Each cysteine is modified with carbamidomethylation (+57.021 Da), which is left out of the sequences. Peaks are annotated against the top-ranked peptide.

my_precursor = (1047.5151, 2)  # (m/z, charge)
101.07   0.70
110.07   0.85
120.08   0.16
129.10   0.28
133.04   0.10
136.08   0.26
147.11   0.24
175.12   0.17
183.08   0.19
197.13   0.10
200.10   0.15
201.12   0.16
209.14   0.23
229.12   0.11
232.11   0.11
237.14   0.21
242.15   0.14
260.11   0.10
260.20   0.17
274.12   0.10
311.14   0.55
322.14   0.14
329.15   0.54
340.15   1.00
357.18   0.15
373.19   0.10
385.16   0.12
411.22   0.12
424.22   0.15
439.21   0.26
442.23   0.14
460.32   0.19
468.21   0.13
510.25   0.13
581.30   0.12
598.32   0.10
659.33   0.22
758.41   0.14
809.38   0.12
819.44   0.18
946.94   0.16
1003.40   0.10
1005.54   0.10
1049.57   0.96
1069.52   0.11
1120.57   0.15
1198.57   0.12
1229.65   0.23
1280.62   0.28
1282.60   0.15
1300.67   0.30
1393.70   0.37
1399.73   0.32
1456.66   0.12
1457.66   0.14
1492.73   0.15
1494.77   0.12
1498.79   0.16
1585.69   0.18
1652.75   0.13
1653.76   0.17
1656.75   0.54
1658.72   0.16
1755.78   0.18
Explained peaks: 147.11 [y(1) +K], 260.20 [y(2) +I], 460.32 [y(4) +SI], 819.44 [y(7) +TEE], 1005.54 [y(9) +SV], 1120.57 [y(10) +D], 1280.62 [y(11) +C], 1393.70 [y(12) +L], 1492.73 [y(13) +V], 329.15 [b(3) +EAQ], 442.23 [b(4) +L], 129.10 [y(1)-H2O], 183.08 [b(2)-H2O], 311.14 [b(3)-H2O], 424.22 [b(4)-H2O], 373.19 [LCV internal], 101.07 [Q immonium], 133.04 [C(cam) immonium]
Shortlist:
* EAQLCVLCDSVTEESIIK, secure, 99%
Mods: only the fixed ones | Matched intensity: 31% | Protein's organism: Candida albicans | Precursor neutral mass: 2093.016 Da | Order taken from the database: E1-Q3, S10-V11, T12-E14, S15-I16
Looks chimeric with: AMHVAEEEEFLEETFRQ, 2+, precursor 1047.98. Ions: 340.15 [b(3)], 439.21 [b(4)], 510.25 [b(5)], 809.38 [y(6)], 1198.57 [y(9)], 1456.66 [y(11)], 1656.75 [y(13)]

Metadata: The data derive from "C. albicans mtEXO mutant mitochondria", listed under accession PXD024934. Organism of origin: Candida albicans. Isolated mitochondria; filter-aided sample preparation with trypsin digestion on 30 kDa spin filters; LC-MS/MS on an LTQ Orbitrap Elite. Sample details: material: isolated mitochondria; extract: FASP trypsin digest. Digestion of the proteins employed trypsin. Acquisition: HCD on LTQ Orbitrap Elite.